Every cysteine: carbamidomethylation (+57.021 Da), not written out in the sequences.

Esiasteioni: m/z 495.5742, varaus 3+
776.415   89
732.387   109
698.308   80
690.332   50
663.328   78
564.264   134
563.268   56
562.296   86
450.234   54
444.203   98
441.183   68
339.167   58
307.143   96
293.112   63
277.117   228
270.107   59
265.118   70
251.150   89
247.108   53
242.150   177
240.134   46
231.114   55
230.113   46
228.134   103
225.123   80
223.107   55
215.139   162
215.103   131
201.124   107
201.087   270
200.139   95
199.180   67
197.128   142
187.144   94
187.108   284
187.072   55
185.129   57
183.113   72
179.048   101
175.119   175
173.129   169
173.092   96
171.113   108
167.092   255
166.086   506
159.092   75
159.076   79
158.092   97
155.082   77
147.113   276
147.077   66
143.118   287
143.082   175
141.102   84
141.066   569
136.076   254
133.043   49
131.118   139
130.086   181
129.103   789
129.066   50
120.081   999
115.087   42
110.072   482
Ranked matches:
  LQINAQNCVHCK	fairly confident
Elemental formula: C60H101N21O19S2
Calculated monoisotopic mass: 1483.7024 Da
Share of listed intensity explained: 23%
Backbone bonds with an ion: 4 of 11
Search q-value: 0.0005
Source protein: Electron transfer flavoprotein-ubiquinone oxidoreductase, mitochondrial (Etfdh, Q921G7)
Protein positions: 578-589
Precursor neutral mass: 1483.701 Da
Order not shown by the fragments: L1-Q2, I3-V9
Ions assigned:
776.415   89 "?"
732.387   109 "?"
698.308   80 "?"
690.332   50 "?"
663.328   78 "?"
564.264   134 "?"
563.268   56 "?"
562.296   86 "?"
450.234   54 "?"
444.203   98 "y3"
441.183   68 "?"
339.167   58 "?"
307.143   96 "y2"
293.112   63 "?"
277.117   228 "?"
270.107   59 "?"
265.118   70 "?"
251.150   89 "?"
247.108   53 "?"
242.150   177 "b2"
240.134   46 "?"
231.114   55 "?"
230.113   46 "?"
228.134   103 "?"
225.123   80 "b2-17"
223.107   55 "?"
215.139   162 "?"
215.103   131 "?"
201.124   107 "?"
201.087   270 "?"
200.139   95 "?"
199.180   67 "?"
197.128   142 "?"
187.144   94 "?"
187.108   284 "?"
187.072   55 "?"
185.129   57 "?"
183.113   72 "?"
179.048   101 "?"
175.119   175 "?"
173.129   169 "?"
173.092   96 "?"
171.113   108 "?"
167.092   255 "?"
166.086   506 "?"
159.092   75 "?"
159.076   79 "?"
158.092   97 "?"
155.082   77 "?"
147.113   276 "y1"
147.077   66 "?"
143.118   287 "?"
143.082   175 "?"
141.102   84 "?"
141.066   569 "?"
136.076   254 "?"
133.043   49 "imm C(cam)"
131.118   139 "?"
130.086   181 "y1-17"
129.103   789 "y1-18"
129.066   50 "?"
120.081   999 "?"
115.087   42 "?"
110.072   482 "imm H"

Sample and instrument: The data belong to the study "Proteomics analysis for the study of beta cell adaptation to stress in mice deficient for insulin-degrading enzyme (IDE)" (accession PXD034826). Biological source: Mus musculus. Protease for the digest: trypsin. The mass spectrometer used for acquisition was timsTOF. Fragments with a clear isotope pattern were recalculated as singly charged ions.